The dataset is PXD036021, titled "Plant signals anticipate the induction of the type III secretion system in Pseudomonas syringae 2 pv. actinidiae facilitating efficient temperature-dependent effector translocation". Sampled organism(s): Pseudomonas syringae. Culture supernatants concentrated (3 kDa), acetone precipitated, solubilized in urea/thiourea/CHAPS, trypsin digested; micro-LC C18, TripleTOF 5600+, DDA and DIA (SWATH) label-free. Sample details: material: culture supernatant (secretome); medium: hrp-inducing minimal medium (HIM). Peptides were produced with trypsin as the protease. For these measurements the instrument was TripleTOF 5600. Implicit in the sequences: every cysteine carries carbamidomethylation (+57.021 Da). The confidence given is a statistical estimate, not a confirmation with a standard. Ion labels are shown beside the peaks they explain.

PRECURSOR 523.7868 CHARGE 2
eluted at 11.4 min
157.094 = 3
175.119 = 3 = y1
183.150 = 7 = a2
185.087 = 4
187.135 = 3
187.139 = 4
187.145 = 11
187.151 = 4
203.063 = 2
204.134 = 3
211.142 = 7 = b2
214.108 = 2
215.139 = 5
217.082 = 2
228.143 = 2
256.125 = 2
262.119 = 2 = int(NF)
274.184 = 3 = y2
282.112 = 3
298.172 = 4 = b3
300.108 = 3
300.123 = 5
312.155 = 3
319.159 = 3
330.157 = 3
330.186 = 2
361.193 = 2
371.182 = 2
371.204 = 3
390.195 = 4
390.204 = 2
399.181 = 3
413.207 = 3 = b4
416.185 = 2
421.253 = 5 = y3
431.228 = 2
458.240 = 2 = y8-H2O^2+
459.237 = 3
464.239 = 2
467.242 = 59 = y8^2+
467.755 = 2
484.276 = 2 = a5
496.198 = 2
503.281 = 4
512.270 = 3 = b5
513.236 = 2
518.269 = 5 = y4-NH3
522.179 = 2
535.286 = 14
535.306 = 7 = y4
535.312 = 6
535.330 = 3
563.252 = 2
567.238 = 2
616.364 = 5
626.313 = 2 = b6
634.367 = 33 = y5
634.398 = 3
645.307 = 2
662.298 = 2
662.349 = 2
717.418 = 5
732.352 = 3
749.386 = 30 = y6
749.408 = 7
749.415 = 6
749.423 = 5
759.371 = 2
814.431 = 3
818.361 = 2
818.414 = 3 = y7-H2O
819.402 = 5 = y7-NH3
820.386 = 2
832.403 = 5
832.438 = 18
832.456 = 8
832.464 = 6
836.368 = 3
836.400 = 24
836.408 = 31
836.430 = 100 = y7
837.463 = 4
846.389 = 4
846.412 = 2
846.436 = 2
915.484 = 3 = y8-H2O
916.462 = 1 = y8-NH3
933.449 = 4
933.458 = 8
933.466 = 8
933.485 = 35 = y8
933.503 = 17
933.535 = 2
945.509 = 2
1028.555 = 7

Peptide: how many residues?
Residues: 9.

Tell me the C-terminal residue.
Arginine (R)

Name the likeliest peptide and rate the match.
LPSDVNFVR
Conf.: near certain, 99%

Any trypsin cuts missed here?
There are none.

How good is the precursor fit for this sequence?
The computed m/z is 523.7851; the error is therefore +3.2 ppm.

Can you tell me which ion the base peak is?
That peak, m/z 836.430, is y7: the last 7 residues (SDVNFVR), charge 1+.